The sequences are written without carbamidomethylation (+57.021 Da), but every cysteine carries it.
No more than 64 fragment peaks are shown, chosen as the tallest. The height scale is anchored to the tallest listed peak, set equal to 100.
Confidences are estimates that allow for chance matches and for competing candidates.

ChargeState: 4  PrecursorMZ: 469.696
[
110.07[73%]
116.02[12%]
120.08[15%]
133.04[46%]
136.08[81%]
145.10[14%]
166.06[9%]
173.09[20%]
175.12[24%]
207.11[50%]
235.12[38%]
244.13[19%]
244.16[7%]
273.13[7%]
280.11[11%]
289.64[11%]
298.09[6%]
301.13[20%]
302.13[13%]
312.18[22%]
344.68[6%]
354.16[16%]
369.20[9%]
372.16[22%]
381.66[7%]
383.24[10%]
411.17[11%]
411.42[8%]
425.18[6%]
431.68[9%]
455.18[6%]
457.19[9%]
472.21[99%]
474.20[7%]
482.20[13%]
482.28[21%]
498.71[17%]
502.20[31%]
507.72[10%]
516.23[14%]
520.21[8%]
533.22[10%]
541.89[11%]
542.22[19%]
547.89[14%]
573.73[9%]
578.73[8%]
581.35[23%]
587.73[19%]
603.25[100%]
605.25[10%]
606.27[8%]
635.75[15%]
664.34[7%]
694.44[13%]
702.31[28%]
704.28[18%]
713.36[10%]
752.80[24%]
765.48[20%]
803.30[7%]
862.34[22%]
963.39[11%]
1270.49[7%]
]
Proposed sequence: AYHPHCFTCVMCHR (confident, 99%)
PTMs: only the fixed ones
Elemental formula: C79H114N26O20S4
Matched intensity: 74%
Backbone bonds with an ion: 11 of 13
Measured neutral mass: 1874.755 Da
Residues the ladder does not order: A1-Y2, C6-F7
Interpreted peaks:
[
110.07[73%] immonium H
116.02[12%] ?
120.08[15%] immonium F
133.04[46%] immonium C(cam)
136.08[81%] immonium Y
145.10[14%] ?
166.06[9%] ?
173.09[20%] ?
175.12[24%] y1
207.11[50%] a2
235.12[38%] internal-HP
244.13[19%] ?
244.16[7%] ?
273.13[7%] internal-YH-CO
280.11[11%] ?
289.64[11%] ?
298.09[6%] internal-HC
301.13[20%] internal-YH
302.13[13%] y4^2
312.18[22%] y2
344.68[6%] ?
354.16[16%] b3-H2O
369.20[9%] ?
372.16[22%] b3
381.66[7%] ?
383.24[10%] ?
411.17[11%] y12^4
411.42[8%] y12^4 iso1
425.18[6%] b10^3
431.68[9%] y6^2
455.18[6%] y3-NH3
457.19[9%] b7^2
472.21[99%] y3
474.20[7%] ?
482.20[13%] y7^2
482.28[21%] ?
498.71[17%] b8-H2O^2
502.20[31%] y11^3
507.72[10%] b8^2
516.23[14%] ?
520.21[8%] ?
533.22[10%] ?
541.89[11%] ?
542.22[19%] ?
547.89[14%] y12^3
573.73[9%] ?
578.73[8%] b9-H2O^2
581.35[23%] ?
587.73[19%] b9^2
603.25[100%] y4
605.25[10%] ?
606.27[8%] b5
635.75[15%] y9^2
664.34[7%] ?
694.44[13%] ?
702.31[28%] y5
704.28[18%] y10^2
713.36[10%] ?
752.80[24%] y11^2
765.48[20%] ?
803.30[7%] internal-PHCFTC
862.34[22%] y6
963.39[11%] y7
1270.49[7%] y9
]

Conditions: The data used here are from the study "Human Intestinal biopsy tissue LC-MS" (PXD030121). The sample was obtained from Homo sapiens. Experimental condition: material: colon biopsy tissue; clinical group: severe ulcerative colitis; treatment: none (no infliximab history). Peptides were generated by digestion with trypsin. The fragmentation method was HCD, and the measurements were made on Orbitrap Exploris 480.